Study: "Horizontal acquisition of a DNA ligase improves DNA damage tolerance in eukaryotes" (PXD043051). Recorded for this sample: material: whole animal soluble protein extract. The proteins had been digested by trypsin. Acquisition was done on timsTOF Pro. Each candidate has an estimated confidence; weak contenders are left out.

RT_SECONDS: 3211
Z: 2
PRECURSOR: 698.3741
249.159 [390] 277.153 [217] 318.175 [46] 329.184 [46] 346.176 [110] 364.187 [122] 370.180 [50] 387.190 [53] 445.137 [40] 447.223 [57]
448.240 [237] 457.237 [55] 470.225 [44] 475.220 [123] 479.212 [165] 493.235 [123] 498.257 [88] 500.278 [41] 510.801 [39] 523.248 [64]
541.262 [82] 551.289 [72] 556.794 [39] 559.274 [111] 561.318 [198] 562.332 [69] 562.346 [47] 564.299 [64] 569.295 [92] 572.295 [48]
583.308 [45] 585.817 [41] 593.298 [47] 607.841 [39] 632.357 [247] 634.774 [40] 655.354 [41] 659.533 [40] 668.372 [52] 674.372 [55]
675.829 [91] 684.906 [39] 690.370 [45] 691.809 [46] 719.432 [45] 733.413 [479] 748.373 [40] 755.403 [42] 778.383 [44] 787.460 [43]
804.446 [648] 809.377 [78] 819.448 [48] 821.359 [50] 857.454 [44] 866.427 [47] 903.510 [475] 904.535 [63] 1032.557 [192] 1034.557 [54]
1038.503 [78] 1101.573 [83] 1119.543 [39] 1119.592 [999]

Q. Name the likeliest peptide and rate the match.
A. YISEVATALTEAK 99%

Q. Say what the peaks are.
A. 448.240 [y4], 561.318 [y5 +L], 632.357 [y6 +A], 733.413 [y7 +T], 804.446 [y8 +A], 903.510 [y9 +V], 1032.557 [y10 +E], 1119.592 [y11 +S], 277.153 [b2 +YI], 364.187 [b3 +S], 493.235 [b4 +E], 329.184 [y3-18], 1101.573 [y11-18], 551.289 [y11-18(2+)], 607.841 [y12-18(2+)], 346.176 [b3-18], 475.220 [b4-18], 249.159 [a2], 387.190 [int SEVA]

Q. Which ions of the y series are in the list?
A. y4, y5, y6, y7, y8, y9, y10 and y11.

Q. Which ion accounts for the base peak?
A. Ion y11 is the peak at m/z 1119.592: the last 11 residues (SEVATALTEAK), charge 1+.

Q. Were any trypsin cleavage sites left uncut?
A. No, none.